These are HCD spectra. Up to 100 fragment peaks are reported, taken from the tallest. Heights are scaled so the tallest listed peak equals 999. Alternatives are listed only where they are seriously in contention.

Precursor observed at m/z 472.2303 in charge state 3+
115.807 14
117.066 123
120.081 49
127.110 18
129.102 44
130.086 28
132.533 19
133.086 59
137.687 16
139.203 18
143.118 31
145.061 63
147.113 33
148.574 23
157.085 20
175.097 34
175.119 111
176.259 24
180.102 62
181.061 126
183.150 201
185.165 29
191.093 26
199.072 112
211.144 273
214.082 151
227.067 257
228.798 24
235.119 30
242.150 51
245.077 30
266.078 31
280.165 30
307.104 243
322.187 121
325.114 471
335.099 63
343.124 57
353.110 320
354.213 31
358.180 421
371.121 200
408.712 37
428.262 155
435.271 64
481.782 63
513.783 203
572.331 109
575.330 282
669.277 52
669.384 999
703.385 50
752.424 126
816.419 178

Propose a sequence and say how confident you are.
EDGSPLM(+15.99)PHLFR, probability 99%

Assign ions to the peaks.
mz,ion
175.119,y1
322.187,y2
435.271,y3
572.331,y4
669.384,y5
816.419,y6
408.712,y6(2+)
513.783,y8(2+)
245.077,b2
752.424,y6-CH4SO
481.782,y8-CH4SO(2+)
227.067,b2-H2O
371.121,b4-H2O
358.180,int. PLM(+15.99)
120.081,Imm-F

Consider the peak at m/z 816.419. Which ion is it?
The annotation at m/z 816.419 is y6, which stands for the last 6 residues (MPHLFR), charge 1+.

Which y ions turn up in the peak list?
y1, y2, y3, y4, y5, y6 and y8.

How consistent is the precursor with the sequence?
theoretical_mz=472.2310; error=-1.4 ppm.